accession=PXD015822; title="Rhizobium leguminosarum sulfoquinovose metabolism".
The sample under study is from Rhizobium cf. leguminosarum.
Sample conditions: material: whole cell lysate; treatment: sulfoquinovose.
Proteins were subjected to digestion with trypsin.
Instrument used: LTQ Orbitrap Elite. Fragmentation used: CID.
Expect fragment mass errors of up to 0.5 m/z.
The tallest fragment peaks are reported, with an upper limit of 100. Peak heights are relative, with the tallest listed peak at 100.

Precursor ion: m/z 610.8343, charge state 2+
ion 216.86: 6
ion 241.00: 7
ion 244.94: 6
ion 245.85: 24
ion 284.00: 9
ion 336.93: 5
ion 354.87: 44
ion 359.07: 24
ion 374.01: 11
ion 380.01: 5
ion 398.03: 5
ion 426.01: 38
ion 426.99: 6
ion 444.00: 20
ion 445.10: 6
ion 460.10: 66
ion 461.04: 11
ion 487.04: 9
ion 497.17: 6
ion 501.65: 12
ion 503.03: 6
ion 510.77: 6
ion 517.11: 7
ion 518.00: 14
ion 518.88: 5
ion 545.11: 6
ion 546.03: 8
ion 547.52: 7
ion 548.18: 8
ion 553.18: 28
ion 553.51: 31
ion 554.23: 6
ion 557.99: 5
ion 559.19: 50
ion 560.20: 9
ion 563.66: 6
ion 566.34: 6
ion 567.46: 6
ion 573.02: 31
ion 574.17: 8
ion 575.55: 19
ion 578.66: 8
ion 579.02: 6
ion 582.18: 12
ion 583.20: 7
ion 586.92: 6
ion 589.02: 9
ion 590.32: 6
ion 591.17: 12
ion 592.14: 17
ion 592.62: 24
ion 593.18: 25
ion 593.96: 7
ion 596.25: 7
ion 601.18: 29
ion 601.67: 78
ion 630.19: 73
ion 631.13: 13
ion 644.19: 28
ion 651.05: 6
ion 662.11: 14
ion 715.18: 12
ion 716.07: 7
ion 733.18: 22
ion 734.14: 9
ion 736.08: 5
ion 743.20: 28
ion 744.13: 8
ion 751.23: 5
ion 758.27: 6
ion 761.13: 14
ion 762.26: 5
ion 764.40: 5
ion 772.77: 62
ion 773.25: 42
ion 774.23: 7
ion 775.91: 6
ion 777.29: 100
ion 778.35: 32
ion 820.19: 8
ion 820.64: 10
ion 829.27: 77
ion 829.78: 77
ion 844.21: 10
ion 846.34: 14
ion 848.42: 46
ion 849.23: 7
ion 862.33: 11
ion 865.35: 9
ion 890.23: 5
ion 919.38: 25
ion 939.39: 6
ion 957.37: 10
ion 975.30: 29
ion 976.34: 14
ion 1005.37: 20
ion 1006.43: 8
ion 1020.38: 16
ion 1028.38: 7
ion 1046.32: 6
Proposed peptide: EATAAFAVTLAR [very high, 99%]
Modifications: none | Calculated monoisotopic mass: 1219.6561 Da | Precursor mass error: -1.7 ppm | Matched intensity: 47% | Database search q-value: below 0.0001
Annotated peaks: y3 359.07 | y4 460.10 | y5 559.19 | y6 630.19 | y7 777.29 | y8 848.42 | y9 919.38 | y10 1020.38 | b5 444.00 | b6 591.17 | b7 662.11 | b8 761.13 | b9 862.33 | b10 975.30 | b11 1046.32 | b3-H2O 284.00 | b5-H2O 426.01 | b7-H2O 644.19 | b8-H2O 743.20 | b9-H2O 844.21 | b10-H2O 957.37 | b11-H2O 1028.38 | precursor-H2O^2+ 601.67 | b5-H2O isotope 426.99 | b5 isotope 445.10 | y4 isotope 461.04 | y5 isotope 560.20 | y6 isotope 631.13 | b8-H2O isotope 744.13 | b8 isotope 762.26 | y7 isotope 778.35 | y8 isotope 849.23 | b10 isotope 976.34